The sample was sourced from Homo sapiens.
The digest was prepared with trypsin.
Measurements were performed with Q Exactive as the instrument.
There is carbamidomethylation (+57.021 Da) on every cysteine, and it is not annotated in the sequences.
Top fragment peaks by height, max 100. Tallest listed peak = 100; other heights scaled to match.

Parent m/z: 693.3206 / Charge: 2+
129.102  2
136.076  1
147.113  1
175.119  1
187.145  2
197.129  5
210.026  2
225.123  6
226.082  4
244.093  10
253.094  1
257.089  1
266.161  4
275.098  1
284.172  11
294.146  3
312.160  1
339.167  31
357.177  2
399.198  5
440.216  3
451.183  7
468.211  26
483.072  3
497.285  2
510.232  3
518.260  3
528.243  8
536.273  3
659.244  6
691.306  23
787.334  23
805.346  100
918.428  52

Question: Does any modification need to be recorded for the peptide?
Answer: Yes, report cyclisation to pyroglutamate on the N-terminus.

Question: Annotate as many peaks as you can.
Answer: {"y1-H2O": 129.102, "imm(Y)": 136.076, "y1": 147.113, "a2": 197.129, "b2": 225.123, "int. NE-H2O": 226.082, "int. NE": 244.093, "int. DH": 253.094, "y2-H2O": 266.161, "y2": 284.172, "b3": 339.167, "int. LNE": 357.177, "y3": 399.198, "a4": 440.216, "b4-NH3": 451.183, "b4": 468.211, "y4-H2O": 510.232, "y4": 528.243, "y5": 691.306, "y6-H2O": 787.334, "y6": 805.346, "y7": 918.428}

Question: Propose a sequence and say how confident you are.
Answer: [-17.0265]-QLNEINYEDHK (confidence 99%)

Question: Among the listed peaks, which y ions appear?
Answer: y1, y2, y3, y4, y5, y6 and y7.

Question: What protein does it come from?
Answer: Complement factor B (CFB, P00751), residues 338 to 348.